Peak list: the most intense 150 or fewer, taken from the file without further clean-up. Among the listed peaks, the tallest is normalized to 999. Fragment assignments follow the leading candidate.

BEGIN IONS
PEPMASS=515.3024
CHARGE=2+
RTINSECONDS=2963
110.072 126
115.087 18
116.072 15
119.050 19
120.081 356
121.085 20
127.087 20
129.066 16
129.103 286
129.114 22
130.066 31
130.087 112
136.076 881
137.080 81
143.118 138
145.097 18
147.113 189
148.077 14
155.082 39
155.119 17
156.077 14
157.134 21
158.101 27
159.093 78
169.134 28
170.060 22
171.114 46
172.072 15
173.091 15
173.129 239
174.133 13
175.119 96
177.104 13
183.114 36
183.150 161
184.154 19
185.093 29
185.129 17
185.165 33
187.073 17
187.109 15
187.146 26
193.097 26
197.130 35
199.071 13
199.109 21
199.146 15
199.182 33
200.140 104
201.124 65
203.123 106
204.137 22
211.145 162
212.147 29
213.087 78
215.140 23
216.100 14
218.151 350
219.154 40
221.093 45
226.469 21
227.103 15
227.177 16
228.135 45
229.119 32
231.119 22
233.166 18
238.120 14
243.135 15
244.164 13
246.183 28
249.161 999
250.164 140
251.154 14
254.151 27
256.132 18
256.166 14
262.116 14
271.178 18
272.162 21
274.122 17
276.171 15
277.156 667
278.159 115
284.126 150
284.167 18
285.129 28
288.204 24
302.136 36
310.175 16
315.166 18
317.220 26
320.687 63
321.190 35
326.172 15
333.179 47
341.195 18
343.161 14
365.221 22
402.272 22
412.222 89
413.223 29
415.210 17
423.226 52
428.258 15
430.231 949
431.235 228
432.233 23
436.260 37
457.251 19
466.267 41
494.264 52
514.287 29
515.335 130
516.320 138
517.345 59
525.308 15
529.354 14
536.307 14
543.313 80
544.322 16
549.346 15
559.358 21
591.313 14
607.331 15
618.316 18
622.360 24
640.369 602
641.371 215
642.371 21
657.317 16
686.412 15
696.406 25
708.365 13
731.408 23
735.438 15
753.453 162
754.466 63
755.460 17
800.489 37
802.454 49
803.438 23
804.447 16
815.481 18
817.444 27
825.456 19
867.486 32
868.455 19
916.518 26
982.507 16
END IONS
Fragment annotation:
147.113 → y1
218.151 → y2
333.179 → y3
430.231 → y4
543.313 → y5
272.162 → y5++
640.369 → y6
320.687 → y6++
753.453 → y7
916.518 → y8
277.156 → b2
129.103 → y1-H2O
130.087 → y1-NH3
200.140 → y2-H2O
201.124 → y2-NH3
315.166 → y3-H2O
412.222 → y4-H2O
525.308 → y5-H2O
622.360 → y6-H2O
735.438 → y7-H2O
249.161 → a2
183.150 → int. IP-CO
185.093 → int. PD-CO
187.073 → int. DA
211.145 → int. IP
213.087 → int. PD
284.126 → int. PDA
326.172 → int. LPD
423.226 → int. PLPD
494.264 → int. PLPDA
136.076 → Imm-Y
137.080 → Imm-Y M+1
184.154 → int. IP-CO M+1
212.147 → int. IP M+1
219.154 → y2 M+1
250.164 → a2 M+1
278.159 → b2 M+1
285.129 → int. PDA M+1
321.190 → y6++ M+1
413.223 → y4-H2O M+1
431.235 → y4 M+1
641.371 → y6 M+1
642.371 → y6 M+2
Proposed peptide: IYIPLPDAK
Reliability: confident, 99%
Modifications: none
Chemical formula: C50H80N10O13
Share of listed intensity explained: 67%
Bonds covered: 8 of 8
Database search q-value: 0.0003

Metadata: Proteins were cut into peptides with trypsin. The technique used to fragment the peptides was HCD.